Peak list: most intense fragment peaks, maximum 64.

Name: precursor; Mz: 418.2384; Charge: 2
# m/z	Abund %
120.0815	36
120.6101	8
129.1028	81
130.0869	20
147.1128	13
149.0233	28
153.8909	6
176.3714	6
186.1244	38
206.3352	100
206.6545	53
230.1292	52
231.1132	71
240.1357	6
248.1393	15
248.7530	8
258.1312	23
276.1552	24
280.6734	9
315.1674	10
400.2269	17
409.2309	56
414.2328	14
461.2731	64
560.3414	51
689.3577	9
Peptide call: QFVGKEK
Match probability: 95%
Molecular formula: C38H62N10O11
Monoisotopic mass: 834.4600 Da
Matched intensity: 49%
Cleavages seen: 4 of 6
Protein: DNA-directed RNA polymerase subunit Rpo7 (rpo7, Q8U439)
Residues: 126-132
Taxon: Pyrococcus furiosus
Residues the ladder does not order: Q1-F2, G4-K5
Assignments:
* 147.1128 = y1+
* 276.1552 = y2+
* 461.2731 = y4+
* 560.3414 = y5+
* 280.6734 = y5++
* 689.3577 = b6+
* 129.1028 = y1-H2O+
* 130.0869 = y1-NH3+
* 248.1393 = a2+
* 409.2309 = precursor-H2O++
* 315.1674 = internal GKE
* 414.2328 = internal VGKE
* 120.0815 = F immonium

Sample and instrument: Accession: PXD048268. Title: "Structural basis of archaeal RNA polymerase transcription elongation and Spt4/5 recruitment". The sample analysed here came from Pyrococcus furiosus. Conditions of this sample: material: His-tag affinity eluate from cell lysate; genotype: His-tagged rpoD (RNA polymerase subunit D); treatment: pulldown bait: His-tagged RNA polymerase; time: 12 hours growth; medium: half-strength SME with yeast extract, peptone, pyruvate; setting: 95 °C, anaerobic. The digest was prepared with trypsin. Mass spectrometer: Q Exactive HF.